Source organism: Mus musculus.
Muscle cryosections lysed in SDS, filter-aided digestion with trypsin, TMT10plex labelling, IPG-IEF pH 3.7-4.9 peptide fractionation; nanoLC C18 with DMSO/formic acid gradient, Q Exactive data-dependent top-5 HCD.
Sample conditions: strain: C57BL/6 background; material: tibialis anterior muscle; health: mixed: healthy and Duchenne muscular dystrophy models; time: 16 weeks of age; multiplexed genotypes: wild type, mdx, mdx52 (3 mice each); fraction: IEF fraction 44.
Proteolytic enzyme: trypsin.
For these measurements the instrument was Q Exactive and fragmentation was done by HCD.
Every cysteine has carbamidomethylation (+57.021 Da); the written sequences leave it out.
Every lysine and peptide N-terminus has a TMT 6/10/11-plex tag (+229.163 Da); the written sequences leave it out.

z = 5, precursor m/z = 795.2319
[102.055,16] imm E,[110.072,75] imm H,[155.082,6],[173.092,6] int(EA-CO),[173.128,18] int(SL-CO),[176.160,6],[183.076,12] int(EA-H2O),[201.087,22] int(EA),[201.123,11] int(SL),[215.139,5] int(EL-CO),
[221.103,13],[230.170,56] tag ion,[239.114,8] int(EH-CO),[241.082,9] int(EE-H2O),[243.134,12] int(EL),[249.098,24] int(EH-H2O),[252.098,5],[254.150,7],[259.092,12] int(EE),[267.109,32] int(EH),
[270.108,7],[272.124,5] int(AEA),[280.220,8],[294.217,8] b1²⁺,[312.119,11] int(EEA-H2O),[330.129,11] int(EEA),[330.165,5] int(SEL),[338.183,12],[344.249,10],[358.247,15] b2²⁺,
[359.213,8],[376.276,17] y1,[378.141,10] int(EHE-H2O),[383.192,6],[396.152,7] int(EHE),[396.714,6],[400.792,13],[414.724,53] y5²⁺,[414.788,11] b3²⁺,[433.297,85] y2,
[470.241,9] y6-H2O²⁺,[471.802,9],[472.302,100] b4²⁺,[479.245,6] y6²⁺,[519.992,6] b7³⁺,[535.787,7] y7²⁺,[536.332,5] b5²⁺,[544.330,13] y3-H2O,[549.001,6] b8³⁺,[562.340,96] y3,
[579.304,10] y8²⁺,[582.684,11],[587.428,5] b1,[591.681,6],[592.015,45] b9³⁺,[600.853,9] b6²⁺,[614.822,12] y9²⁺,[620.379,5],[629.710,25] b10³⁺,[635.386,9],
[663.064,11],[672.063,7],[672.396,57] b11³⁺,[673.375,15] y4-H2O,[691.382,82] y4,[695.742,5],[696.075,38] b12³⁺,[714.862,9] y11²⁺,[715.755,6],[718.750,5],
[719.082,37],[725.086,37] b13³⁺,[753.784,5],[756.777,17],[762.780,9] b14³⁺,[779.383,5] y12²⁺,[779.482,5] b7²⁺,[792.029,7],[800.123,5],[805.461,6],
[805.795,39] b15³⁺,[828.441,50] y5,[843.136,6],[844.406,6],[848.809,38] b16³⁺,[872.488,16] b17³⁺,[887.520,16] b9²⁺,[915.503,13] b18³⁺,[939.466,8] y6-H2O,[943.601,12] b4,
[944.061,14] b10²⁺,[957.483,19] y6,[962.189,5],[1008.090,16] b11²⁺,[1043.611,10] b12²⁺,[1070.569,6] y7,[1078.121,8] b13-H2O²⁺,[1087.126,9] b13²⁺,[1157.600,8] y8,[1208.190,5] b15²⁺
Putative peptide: KQIDQEKSELQASLEEAEASLEHEEGK, secure, 99%
PTMs: only the fixed ones
Calculated monoisotopic mass: 3971.1147 Da
Precursor mass error: +2.1 ppm
Explained intensity: 84%
Cleavages seen: 26 of 26
Source protein: Myosin-4 (Myh4, Q5SX39)
Position in protein: 1535-1561
Order not fixed by the main ion series: none